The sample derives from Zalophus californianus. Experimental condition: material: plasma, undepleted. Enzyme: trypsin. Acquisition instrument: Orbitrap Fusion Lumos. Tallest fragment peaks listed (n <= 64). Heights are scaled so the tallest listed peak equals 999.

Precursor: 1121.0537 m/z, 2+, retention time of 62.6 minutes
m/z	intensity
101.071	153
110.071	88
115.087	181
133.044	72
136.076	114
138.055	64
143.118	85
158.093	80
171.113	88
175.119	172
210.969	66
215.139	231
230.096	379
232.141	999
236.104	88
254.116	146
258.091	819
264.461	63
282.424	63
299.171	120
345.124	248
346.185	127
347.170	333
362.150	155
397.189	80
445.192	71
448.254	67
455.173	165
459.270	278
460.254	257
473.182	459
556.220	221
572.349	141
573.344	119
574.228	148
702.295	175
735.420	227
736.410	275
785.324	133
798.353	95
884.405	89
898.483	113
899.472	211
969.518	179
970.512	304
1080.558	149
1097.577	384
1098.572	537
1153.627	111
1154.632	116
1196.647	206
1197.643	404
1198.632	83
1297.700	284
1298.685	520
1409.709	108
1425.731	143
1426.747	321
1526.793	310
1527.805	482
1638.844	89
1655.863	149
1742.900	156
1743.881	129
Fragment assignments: y1 +R at 175.12, y2 +G at 232.14, y3 +N at 346.19, y4 +L at 459.27, y5 +I at 572.35, y6 +Y at 735.42, y7 +Y at 898.48, y8 +A at 969.52, y9 +Q at 1097.58, y10 +V at 1196.65, y11 +T at 1297.70, y12 +Q at 1425.73, y13 +T at 1526.79, y1-17 at 158.09, y9-17 at 1080.56, b7-18 at 798.35, a2 at 215.14, int. VQA at 299.17, int. PC[+57.0215]S at 345.12, int. PC[+57.0215]SQ at 473.18, int. PC[+57.0215]SQT at 574.23, imm. Q at 101.07, imm. C(cam) at 133.04, imm. Y at 136.08, y13 isotope at 1527.81
Putative peptide: ELPC[+57.0215]SQTQTVQAYYILNGR
Chance of being right: 0.99
PTMs: carbamidomethylation on C4
Molecular formula: C97H153N27O32S
Calculated mass: 2240.0896 Da
Matched intensity: 44%
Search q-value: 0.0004
From protein: Alpha-2-macroglobulin (LOC113922167, A0A6J2D0A8)
Residues: 467-485